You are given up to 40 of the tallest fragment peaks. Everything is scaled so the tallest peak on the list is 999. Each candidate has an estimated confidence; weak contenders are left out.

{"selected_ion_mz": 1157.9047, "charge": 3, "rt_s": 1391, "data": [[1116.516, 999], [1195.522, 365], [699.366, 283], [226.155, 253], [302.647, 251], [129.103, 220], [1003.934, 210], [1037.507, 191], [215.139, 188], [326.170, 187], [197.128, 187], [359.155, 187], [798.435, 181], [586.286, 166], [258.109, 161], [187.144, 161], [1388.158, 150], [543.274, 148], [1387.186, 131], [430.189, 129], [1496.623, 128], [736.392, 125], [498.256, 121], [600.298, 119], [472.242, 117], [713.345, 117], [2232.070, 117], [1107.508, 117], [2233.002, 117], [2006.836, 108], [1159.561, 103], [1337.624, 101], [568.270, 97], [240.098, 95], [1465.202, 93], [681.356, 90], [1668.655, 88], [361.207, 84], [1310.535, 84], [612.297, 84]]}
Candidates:
* ITEQAGVVLTLDPKPIQGDWN[Deamidated]GAGC[Carbamidomethyl]HTNYSTK	0.90
Modifications: deamidation on N21 and carbamidomethylation on C25
Precursor error: +4.2 ppm
Bond coverage: 15 of 31
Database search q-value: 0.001
Peak labels: 129.10 y1-H2O, 187.14 a2, 197.13 b2-H2O, 215.14 b2, 226.16 int(PK), 240.10 int(EQ-H2O), 258.11 int(EQ), 326.17 b3-H2O, 359.16 int(TEQ), 472.24 b4, 498.26 y4, 543.27 b5, 600.30 b6, 612.30 y5, 681.36 b7-H2O, 699.37 b7, 713.35 y6, 798.44 b8, 1003.93 y18++, 1107.51 y20-H2O++, 1116.52 y20++, 1195.52 y11, 1310.54 y12, 1337.62 y24++, 1387.19 y25++, 1465.20 y27++, 1496.62 y13, 1668.66 y15, 2006.84 y18

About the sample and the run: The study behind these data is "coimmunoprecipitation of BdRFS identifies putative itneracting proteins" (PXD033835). The sample under study is from Brachypodium distachyon. Sample details: material: leaf; health: healthy; extract: co-immunoprecipitation eluate, in-gel trypsin digest. enzyme=trypsin. The fragmentation method was HCD, and the measurements were made on Q Exactive HF.